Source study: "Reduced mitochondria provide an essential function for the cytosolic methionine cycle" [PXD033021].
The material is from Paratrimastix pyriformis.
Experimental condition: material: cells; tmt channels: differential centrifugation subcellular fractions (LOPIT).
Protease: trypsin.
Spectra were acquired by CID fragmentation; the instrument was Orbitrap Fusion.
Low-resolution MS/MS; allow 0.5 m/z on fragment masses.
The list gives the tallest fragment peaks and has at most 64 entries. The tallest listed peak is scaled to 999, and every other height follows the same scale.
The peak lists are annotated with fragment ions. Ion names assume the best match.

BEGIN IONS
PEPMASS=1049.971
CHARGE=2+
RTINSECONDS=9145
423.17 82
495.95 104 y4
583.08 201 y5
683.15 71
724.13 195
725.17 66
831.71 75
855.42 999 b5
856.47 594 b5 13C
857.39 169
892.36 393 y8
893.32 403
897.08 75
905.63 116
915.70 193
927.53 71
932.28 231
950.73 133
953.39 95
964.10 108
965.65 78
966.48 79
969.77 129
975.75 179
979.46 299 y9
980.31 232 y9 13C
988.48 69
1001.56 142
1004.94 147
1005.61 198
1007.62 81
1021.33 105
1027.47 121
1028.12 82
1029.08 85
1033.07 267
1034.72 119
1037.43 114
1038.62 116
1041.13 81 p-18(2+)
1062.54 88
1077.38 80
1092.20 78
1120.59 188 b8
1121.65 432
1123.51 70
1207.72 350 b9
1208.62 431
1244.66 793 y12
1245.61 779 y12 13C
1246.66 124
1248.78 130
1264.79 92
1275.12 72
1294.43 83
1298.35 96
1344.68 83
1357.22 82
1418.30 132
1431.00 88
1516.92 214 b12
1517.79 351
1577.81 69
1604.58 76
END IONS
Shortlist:
- (+229.16)-TFMDMPPASPLVSSDDC(+57.02) (prob. 90%)
Molecular formula: C86[13C]4H140N19[15N]O31S3
From protein: Serine protease (PAPYR_8003, A0ABQ8UD34)
Position in protein: 274-290
Organism: Paratrimastix pyriformis
Neutral mass: 2097.927 Da